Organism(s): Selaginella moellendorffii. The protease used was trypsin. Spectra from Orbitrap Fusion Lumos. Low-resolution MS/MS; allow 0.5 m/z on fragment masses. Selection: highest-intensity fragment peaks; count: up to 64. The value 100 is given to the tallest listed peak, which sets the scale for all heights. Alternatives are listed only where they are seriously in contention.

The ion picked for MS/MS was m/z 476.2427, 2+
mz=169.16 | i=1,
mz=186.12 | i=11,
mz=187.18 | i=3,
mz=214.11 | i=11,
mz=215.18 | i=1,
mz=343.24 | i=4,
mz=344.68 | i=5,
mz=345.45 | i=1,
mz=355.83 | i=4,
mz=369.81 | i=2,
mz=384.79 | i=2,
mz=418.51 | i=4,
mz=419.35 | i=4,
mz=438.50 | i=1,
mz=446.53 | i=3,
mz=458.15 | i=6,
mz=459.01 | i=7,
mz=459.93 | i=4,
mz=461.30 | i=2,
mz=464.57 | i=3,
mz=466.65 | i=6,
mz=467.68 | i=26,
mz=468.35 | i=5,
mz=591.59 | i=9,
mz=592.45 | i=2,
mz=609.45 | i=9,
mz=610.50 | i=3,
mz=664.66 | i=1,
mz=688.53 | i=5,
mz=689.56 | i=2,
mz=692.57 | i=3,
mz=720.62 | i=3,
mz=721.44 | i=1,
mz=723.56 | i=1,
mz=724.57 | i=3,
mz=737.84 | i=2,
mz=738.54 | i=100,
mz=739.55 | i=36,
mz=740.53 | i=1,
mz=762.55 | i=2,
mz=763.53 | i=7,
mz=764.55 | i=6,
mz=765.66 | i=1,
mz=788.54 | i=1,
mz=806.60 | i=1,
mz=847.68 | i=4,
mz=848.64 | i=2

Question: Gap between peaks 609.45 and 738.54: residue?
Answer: Difference 129.09, in line with glutamate (E) (residue mass 129.04).

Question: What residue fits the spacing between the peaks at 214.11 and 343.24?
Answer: The gap equals 129.13 and corresponds to glutamate (E), which has a residue mass of 129.04.

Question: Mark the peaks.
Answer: 446.53 y4+ | 609.45 y5+ | 738.54 y6+ | 369.81 y6++ | 214.11 b2+ | 343.24 b3+ | 692.57 b6+ | 591.59 y5-H2O+ | 186.12 a2+ | 467.68 precursor-H2O++ | 610.50 y5+ isotope | 739.55 y6+ isotope

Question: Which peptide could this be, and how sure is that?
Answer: NVEYDAIK, 99%

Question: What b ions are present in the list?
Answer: b2, b3 and b6.

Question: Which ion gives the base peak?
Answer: At m/z 738.54 the ion is y6+, which denotes the last 6 residues (EYDAIK), charge 1+.

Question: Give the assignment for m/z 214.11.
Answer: That's b2+ at m/z 214.11, in other words the first 2 residues (NV), charge 1+.

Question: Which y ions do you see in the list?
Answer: y4, y5 and y6.